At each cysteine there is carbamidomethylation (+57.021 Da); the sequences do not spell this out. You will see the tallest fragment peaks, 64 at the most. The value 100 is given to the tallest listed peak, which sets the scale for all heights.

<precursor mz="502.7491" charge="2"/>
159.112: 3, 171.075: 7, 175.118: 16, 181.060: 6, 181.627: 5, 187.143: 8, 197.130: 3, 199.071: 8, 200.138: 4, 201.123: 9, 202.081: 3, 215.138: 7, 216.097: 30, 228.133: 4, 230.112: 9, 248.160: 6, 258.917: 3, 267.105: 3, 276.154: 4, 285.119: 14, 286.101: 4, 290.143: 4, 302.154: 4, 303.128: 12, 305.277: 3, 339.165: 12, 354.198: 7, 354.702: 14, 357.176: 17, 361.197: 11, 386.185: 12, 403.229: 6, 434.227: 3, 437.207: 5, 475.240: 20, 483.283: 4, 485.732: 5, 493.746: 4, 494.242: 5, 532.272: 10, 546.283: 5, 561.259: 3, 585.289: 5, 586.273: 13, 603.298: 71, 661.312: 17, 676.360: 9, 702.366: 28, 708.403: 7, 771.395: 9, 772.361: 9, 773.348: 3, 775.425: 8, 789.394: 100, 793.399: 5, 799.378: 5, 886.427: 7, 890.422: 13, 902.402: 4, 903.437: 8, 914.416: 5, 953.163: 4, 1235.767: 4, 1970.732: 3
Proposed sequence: TNSVQNWR
Estimated confidence: 0.99
Alternatives: none found
Elemental formula: C42H65N15O14
Calculated mass: 1003.4835 Da
Error: +0.1 ppm
Cleavages seen: 7 of 7
Neutral mass: 1003.484 Da
Fragment annotation: 789.394 = y6, 603.298 = y4, 216.097 = b2, 702.366 = y5, 475.240 = y3, 175.118 = y1, 285.119 = b3-H2O, 586.273 = y4-NH3, 303.128 = b3, 361.197 = y2, 771.395 = y6-H2O, 903.437 = y7, 199.071 = b2-NH3, 585.289 = y4-H2O, 493.746 = parent-H2O²⁺, 286.101 = b3-NH3, 302.154 = y4²⁺, 200.138 = internal VQ-CO, 228.133 = internal VQ, 202.081 = internal NS
Probably co-isolated: LTQEEIDR (2+, m/z 502.26): 215.138 = b2, 290.143 = y2, 403.229 = y3, 532.272 = y4, 661.312 = y5, 890.422 = y7

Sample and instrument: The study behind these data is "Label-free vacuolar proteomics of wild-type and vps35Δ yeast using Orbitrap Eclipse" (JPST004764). The sample was taken from Saccharomyces cerevisiae. Conditions of this sample: strain: BY4741; material: isolated vacuoles; genotype: wild type; time: stationary phase. Enzyme: trypsin. Note that the data were acquired on Orbitrap Eclipse with HCD fragmentation.